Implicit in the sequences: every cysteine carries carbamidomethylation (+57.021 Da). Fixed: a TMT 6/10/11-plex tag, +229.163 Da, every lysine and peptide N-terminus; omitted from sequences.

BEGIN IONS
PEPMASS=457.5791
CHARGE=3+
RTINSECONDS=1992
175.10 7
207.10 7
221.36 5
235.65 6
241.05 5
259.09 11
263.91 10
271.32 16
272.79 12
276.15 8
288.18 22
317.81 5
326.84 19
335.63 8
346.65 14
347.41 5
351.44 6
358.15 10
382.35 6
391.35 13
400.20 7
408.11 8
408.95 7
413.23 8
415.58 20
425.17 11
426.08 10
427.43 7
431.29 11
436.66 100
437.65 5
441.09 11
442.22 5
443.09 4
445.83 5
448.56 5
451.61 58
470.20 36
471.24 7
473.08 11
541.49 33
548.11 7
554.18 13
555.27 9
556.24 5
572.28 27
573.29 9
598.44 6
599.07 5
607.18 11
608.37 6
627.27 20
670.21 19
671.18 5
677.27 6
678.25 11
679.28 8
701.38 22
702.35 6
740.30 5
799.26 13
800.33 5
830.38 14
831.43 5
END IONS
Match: QTIEEAGHTR - 99%
Molecular formula: C54[13C]4H96N17[15N]O20; Monoisotopic mass: 1369.7153 Da; Species: Paratrimastix pyriformis; Stretches of unproven order: T2-I3
Peak annotations:
175.10,y1
207.10,y3^2+
259.09,y2-NH3
271.32,y5^2+
276.15,y2
335.63,y6^2+
358.15,b1
400.20,y7^2+
413.23,y3
415.58,b5^2+
431.29,a2
470.20,y4
471.24,y4 13C
572.28,b3
573.29,b3 13C
670.21,y6
671.18,y6 13C
701.38,b4
702.35,b4 13C
799.26,y7
800.33,y7 13C
830.38,b5
831.43,b5 13C

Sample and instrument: The sample originates from Paratrimastix pyriformis. The study maps the subcellular proteome of the free-living anaerobic flagellate Paratrimastix pyriformis, which has reduced mitochondria, using LOPIT. Differential centrifugation fractions were TMT-labelled, pooled into one multiplex and split into high-pH reversed-phase fractions, to assign proteins to organelles including those of one-carbon folate metabolism. The digestion used trypsin. MS2 spectra: CID, acquired on Orbitrap Fusion. Low-resolution MS/MS; allow 0.5 m/z on fragment masses.